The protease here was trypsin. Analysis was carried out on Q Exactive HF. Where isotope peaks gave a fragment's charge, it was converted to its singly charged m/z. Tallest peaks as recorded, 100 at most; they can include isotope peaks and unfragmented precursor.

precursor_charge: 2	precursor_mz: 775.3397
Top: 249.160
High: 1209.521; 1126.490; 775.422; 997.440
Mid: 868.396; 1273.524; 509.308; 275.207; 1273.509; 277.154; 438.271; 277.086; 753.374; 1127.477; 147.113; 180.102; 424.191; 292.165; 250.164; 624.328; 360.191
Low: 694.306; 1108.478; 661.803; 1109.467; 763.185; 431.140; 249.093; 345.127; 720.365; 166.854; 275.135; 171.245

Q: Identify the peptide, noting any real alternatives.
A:
  YLM(+15.99)EEDEDAYKK (prob. 99%)

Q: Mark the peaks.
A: 147.11 = y1; 249.16 = a2; 250.16 = a2 isotope; 275.21 = y2; 277.09 = M(+15.99)E internal; 277.15 = b2; 292.17 = YK internal; 360.19 = b3-CH4SO; 424.19 = b3; 431.14 = DEDA internal; 438.27 = y3; 509.31 = y4; 624.33 = y5; 753.37 = y6; 868.40 = y7; 997.44 = y8; 1108.48 = y9-H2O; 1109.47 = y9-NH3; 1126.49 = y9; 1209.52 = y10-CH4SO; 1273.52 = y10

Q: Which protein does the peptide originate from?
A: Large ribosomal subunit protein uL18 (RPL5, P46777), residues 210 to 221.

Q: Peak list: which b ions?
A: b2 and b3.

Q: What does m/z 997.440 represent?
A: The ion y8 accounts for m/z 997.440: the last 8 residues (EDEDAYKK), charge 1+.

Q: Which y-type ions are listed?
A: y1, y2, y3, y4, y5, y6, y7, y8, y9 and y10.